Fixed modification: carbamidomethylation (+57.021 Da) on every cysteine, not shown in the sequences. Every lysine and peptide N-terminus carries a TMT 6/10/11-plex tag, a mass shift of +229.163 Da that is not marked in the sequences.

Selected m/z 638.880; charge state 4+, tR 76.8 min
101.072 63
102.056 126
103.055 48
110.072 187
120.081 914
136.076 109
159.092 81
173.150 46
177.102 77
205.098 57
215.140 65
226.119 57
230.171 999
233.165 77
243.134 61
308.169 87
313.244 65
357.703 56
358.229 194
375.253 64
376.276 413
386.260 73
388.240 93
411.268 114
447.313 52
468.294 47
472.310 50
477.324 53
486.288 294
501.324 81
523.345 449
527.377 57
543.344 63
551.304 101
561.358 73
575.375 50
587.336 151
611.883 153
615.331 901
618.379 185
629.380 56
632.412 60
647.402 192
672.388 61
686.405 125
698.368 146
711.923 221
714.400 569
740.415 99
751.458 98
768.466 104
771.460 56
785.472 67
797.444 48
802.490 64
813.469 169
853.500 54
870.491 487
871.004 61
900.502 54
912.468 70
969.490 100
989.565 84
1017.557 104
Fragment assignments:
immonium Q: 101.072
immonium E: 102.056
immonium F: 120.081
internal GF-CO: 177.102
internal GF: 205.098
internal LE-CO: 215.140
tag ion: 230.171
internal LE: 243.134
b1: 358.229
y1: 376.276
internal NK: 472.310
b2: 486.288
y2: 523.345
internal ANK: 543.344
a3: 587.336
y6^2+: 611.883
b3: 615.331
y7^2+: 647.402
internal EANK: 672.388
a4: 686.405
y8^2+: 711.923
b4: 714.400
y4: 751.458
y9^2+: 768.466
a5: 785.472
b5: 813.469
b6: 870.491
a7: 989.565
b7: 1017.557
Hits:
- QQEVVGFLEANKIDFK - strong, 90%
Modified residues: only the fixed ones; Formula: C109[13C]12H193N24[15N]3O32; Bond coverage: 13 of 15; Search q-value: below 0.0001; Taxon: Mus musculus

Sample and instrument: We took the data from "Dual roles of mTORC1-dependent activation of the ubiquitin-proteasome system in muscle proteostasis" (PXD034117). Biological source: Mus musculus. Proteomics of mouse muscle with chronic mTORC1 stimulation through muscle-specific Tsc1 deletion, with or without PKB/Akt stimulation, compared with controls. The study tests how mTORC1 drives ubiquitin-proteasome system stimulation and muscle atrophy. Recorded for this sample: material: skeletal muscle. The digest was prepared with trypsin. Measurements were performed with Q Exactive HF as the instrument.